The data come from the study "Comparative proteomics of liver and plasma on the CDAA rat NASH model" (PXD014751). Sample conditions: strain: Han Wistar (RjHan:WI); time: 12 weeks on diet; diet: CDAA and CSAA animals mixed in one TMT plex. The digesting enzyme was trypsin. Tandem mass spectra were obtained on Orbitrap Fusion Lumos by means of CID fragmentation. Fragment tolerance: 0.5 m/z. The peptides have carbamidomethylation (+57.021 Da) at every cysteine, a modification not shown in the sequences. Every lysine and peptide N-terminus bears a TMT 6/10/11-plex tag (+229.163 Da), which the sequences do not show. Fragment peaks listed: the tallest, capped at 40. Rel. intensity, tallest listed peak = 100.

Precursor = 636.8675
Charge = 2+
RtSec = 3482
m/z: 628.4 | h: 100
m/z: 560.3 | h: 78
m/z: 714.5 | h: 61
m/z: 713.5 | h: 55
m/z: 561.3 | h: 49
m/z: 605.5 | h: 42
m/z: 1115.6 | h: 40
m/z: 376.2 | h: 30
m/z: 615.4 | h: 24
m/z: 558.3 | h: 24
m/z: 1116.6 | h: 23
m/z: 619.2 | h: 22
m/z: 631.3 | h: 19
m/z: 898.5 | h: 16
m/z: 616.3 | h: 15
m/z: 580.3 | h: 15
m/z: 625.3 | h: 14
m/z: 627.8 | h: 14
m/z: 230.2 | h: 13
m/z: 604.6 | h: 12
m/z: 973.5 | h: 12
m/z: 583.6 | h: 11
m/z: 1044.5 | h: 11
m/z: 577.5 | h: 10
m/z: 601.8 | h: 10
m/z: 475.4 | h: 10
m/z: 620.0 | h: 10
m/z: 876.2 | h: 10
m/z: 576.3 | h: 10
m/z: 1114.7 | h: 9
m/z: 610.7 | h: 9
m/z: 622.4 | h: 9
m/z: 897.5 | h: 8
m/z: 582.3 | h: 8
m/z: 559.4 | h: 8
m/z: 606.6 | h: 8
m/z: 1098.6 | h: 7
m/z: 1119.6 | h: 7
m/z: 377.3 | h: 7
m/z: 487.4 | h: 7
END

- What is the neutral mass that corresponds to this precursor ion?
  (m/z − 1.00728) × 2 = 1271.720 Da.

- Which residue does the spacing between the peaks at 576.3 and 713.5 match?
  Measured gap 137.2 versus residue mass 137.1: a match to histidine (H).

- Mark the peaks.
  376.2: y1
475.4: y2
576.3: y3
713.5: y4
560.3: b4
897.5: b7
558.3: y3-H2O
898.5: y6-NH3
627.8: parent-H2O 2+
377.3: y1 M+1

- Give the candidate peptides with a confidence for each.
  1) AGSDHTVK (98%)

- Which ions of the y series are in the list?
  y1, y2, y3 and y4.

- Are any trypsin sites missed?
  Missed sites: 0.

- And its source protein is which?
  Peroxisomal bifunctional enzyme (Ehhadh, P07896), residues 39 to 46.